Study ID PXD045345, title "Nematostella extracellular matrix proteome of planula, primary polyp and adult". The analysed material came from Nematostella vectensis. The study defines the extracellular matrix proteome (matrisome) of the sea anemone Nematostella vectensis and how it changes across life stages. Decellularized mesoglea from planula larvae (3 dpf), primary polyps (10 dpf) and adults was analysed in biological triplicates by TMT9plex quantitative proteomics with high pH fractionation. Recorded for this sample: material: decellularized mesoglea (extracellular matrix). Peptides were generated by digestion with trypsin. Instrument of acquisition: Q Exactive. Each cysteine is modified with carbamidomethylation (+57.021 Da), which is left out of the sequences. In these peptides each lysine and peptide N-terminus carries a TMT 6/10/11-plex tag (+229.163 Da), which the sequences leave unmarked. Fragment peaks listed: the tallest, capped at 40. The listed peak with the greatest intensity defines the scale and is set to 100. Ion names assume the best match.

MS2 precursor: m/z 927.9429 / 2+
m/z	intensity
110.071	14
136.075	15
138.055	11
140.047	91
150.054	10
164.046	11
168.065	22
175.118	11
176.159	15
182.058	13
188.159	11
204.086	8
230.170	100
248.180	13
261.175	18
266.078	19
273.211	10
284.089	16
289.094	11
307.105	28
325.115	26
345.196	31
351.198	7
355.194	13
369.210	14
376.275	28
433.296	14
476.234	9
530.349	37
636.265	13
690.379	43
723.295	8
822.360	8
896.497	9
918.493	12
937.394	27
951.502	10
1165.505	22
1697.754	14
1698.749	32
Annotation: {"y1 +K": 376.275, "y2 +G": 433.296, "y3 +P": 530.349, "y4 +C": 690.379, "y6 +LD": 918.493, "b1 +D": 345.196, "b2 +M": 476.234, "b3 +C": 636.265, "b4 +S": 723.295, "b5 +V": 822.360, "b6 +D": 937.394, "b8 +LD": 1165.505, "whole tag": 230.170}
Top candidate: DMCSVDLDCPGK - high, 99%
PTMs: only the fixed ones
Protein's organism: Nematostella vectensis